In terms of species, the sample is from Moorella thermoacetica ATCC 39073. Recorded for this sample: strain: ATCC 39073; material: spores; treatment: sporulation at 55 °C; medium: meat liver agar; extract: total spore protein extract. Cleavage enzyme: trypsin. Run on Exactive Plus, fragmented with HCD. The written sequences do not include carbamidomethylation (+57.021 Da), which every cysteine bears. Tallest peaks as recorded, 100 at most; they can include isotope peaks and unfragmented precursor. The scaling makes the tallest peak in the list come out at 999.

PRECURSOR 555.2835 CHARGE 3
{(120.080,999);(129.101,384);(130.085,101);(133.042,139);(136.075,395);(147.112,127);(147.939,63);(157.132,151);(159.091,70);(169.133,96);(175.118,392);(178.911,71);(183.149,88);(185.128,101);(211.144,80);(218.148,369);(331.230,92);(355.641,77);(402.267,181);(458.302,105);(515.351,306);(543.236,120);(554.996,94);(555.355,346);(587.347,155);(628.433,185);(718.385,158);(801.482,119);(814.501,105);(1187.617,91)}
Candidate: ENLDAFCDALIAIAK
P(correct): 99%
Modifications: only the fixed ones; Calculated monoisotopic mass: 1662.8287 Da; Bond coverage: 8 of 14
What each peak is: 120.080 [F immonium], 129.101 [y1-H2O], 130.085 [y1-NH3], 133.042 [C(cam) immonium], 147.112 [y1], 157.132 [internal AL-CO], 185.128 [internal AL], 218.148 [y2], 331.230 [y3], 402.267 [y4], 515.351 [y5], 543.236 [b5], 628.433 [y6], 814.501 [y8]